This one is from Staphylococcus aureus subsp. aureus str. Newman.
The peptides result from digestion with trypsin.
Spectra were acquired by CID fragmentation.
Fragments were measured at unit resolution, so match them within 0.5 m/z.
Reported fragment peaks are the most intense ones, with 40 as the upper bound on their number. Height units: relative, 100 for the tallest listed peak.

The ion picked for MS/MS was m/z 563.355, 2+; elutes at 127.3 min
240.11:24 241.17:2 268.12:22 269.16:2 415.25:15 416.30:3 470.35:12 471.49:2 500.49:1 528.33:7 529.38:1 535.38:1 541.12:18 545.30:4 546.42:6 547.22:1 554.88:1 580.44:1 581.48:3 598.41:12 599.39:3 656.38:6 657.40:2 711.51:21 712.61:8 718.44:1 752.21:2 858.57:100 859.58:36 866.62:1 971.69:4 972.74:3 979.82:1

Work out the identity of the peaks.
470.35 (y4) | 598.41 (y5 +Q) | 711.51 (y6 +L) | 858.57 (y7 +F) | 971.69 (y8 +L) | 268.12 (b2 +[Carbamidomethyl]-PL) | 415.25 (b3 +F) | 528.33 (b4 +L) | 656.38 (b5 +Q) | 866.62 (b7 +PI) | 581.48 (y5-NH3) | 240.11 (a2) | 416.30 (b3 M+1) | 471.49 (y4 M+1) | 529.38 (b4 M+1) | 599.39 (y5 M+1) | 657.40 (b5 M+1) | 712.61 (y6 M+1) | 859.58 (y7 M+1) | 972.74 (y8 M+1)

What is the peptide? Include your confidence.
[Carbamidomethyl]-PLFLQPILK
Confidence in the match: probable
Other possibilities: none